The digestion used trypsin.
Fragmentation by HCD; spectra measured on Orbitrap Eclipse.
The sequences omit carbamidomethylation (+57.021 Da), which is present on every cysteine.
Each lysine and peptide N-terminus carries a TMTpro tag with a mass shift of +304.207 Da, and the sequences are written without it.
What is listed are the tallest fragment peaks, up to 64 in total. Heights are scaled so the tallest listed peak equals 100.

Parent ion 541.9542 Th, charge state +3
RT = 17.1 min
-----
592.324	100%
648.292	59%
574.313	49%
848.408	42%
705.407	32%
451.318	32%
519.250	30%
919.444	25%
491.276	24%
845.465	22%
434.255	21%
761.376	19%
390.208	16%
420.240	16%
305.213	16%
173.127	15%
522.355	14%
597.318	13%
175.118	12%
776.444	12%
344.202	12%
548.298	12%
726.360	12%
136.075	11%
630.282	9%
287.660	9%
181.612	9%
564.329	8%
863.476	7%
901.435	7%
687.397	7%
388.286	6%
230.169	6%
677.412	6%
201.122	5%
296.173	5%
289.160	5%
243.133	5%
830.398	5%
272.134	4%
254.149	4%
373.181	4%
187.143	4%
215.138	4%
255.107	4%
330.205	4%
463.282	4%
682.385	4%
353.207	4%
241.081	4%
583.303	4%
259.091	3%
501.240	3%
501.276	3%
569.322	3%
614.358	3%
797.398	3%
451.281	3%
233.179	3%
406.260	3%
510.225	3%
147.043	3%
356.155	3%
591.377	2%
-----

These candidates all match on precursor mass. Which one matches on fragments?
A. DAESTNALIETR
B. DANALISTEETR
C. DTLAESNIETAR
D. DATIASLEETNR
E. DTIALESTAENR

D. In terms of matched b and y ions, the counts are 3 for A, 3 for B, 4 for C, 14 for D and 5 for E.

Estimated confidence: secure, 99%
Assigned peaks:
173.13  int SL-CO
175.12  y1+
187.14  int TI-CO
201.12  int SL
215.14  int TI
241.08  int EE-H2O
243.13  int LE
259.09  int EE
272.13  y2-NH3+
289.16  y2+
305.21  intact tag
373.18  y3-NH3+
390.21  y3+
420.24  b1+
463.28  a2+
491.28  b2+
501.24  y4-H2O+
519.25  y4+
564.33  a3+
574.31  b3-H2O+
592.32  b3+
630.28  y5-H2O+
648.29  y5+
677.41  a4+
687.40  b4-H2O+
705.41  b4+
761.38  y6+
776.44  b5+
830.40  y7-H2O+
845.47  b6-H2O+
848.41  y7+
863.48  b6+
901.44  y8-H2O+
919.44  y8+